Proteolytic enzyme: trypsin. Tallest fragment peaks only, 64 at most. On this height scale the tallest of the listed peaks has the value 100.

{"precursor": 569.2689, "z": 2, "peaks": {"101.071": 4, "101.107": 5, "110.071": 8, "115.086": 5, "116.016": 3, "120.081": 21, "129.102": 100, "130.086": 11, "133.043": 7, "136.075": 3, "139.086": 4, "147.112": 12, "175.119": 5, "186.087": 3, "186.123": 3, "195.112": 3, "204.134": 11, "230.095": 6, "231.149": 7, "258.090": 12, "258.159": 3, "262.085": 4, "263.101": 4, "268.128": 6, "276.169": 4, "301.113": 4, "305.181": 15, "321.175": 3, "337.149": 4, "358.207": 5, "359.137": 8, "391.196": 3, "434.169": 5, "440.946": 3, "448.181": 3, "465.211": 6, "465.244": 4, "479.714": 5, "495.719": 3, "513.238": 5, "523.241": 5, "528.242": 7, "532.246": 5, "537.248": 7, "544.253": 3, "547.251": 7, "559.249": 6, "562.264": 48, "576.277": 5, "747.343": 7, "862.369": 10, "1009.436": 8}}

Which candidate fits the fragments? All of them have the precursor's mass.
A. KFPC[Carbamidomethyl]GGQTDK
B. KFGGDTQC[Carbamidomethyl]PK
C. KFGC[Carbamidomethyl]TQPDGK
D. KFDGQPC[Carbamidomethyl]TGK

Answer: D

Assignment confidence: firm
Annotation: 147.112 y1; 204.134 y2; 305.181 y3; 465.211 y4; 562.264 y5; 747.343 y7; 862.369 y8; 1009.436 y9; 276.169 b2; 391.196 b3; 576.277 b5; 129.102 y1-H2O; 130.086 y1-NH3; 186.123 y2-H2O; 448.181 y4-NH3; 544.253 y5-H2O; 337.149 y6-NH3++; 258.159 b2-H2O; 559.249 b5-NH3; 101.107 a1; 186.087 int(GQ); 230.095 int(PC[Carbamidomethyl]-CO); 258.090 int(PC[Carbamidomethyl]); 262.085 int(C[Carbamidomethyl]T); 263.101 int(FD); 301.113 int(DGQ); 359.137 int(PC[Carbamidomethyl]T); 101.071 imm(Q); 120.081 imm(F); 133.043 imm(C(cam))